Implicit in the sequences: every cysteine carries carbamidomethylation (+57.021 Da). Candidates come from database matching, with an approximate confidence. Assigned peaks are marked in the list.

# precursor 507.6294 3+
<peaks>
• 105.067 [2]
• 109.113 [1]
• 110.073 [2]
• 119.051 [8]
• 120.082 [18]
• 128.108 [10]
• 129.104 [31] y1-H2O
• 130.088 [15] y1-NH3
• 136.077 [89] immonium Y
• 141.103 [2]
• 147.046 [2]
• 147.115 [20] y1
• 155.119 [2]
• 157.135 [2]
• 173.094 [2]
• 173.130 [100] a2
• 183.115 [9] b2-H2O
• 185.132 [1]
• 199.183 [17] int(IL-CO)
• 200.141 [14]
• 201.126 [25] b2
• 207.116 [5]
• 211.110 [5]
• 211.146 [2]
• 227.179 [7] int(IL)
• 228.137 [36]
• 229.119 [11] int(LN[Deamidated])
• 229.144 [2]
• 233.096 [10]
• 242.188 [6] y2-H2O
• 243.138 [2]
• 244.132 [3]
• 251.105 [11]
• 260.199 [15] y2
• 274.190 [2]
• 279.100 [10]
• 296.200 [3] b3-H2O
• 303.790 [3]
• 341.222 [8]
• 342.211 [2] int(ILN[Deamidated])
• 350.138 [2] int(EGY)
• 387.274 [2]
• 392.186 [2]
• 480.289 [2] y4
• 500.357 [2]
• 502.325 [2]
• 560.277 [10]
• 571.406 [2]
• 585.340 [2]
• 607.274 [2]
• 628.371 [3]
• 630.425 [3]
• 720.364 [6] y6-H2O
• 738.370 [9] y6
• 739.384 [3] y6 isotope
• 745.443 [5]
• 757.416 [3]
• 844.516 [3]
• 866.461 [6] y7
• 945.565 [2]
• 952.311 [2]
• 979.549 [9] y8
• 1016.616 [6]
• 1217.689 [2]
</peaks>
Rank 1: SILN[Deamidated]ILKEEGYIK (confidence 70%); SILNILKEEGYIK with an M+1 precursor (confidence 30%)
Observed mass: 1519.866 Da

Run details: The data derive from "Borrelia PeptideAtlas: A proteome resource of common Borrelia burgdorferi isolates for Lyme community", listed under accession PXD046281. Sample from Borreliella burgdorferi. Conditions of this sample: strain: B31; time: stationary phase; method: Q Exactive.